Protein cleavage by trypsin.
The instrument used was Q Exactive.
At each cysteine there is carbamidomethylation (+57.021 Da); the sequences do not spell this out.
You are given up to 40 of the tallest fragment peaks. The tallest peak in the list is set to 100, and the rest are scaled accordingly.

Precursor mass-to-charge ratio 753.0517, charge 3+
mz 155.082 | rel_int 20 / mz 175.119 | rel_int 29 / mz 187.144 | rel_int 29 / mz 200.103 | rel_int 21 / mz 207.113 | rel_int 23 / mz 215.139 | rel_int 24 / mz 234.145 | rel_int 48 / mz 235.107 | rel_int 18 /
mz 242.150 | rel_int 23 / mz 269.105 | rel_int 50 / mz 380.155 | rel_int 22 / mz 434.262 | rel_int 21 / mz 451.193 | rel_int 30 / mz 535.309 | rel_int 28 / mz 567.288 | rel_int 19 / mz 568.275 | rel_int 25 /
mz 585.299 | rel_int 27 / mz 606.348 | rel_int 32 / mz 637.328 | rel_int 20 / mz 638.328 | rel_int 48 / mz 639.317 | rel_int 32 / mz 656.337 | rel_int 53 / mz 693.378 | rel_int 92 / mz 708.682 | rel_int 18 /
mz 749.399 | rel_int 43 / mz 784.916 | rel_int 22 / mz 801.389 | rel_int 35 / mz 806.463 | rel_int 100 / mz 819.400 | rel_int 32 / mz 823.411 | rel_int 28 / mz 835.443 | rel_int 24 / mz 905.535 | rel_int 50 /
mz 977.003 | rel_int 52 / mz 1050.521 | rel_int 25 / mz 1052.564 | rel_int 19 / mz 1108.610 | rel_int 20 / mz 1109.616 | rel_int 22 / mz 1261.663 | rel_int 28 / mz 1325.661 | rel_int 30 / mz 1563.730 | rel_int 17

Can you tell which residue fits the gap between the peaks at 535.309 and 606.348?
It works out to 71.039, which fits alanine (A) (residue mass 71.037).

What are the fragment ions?
234.145: y2 +SK
434.262: y4 +TV
535.309: y5 +T
606.348: y6 +A
693.378: y7 +S
806.463: y8 +L
905.535: y9 +V
1052.564: y10 +M[+15.9949]
1325.661: y13 +GDT
200.103: b2 +QA
585.299: b7
656.337: b8 +A
819.400: b9 +Y
1261.663: y13-CH4SO
567.288: b7-H2O
568.275: b7-NH3
638.328: b8-H2O
801.389: b9-H2O
207.113: int. AY-CO
235.107: int. AY
242.150: int. AVA

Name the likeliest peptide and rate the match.
QAAGSAVAYLGDTM[+15.9949]VLSATTVSK
Reliability: 0.99
Other possibilities: none close

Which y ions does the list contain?
y2, y4, y5, y6, y7, y8, y9, y10 and y13.

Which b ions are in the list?
b2, b7, b8 and b9.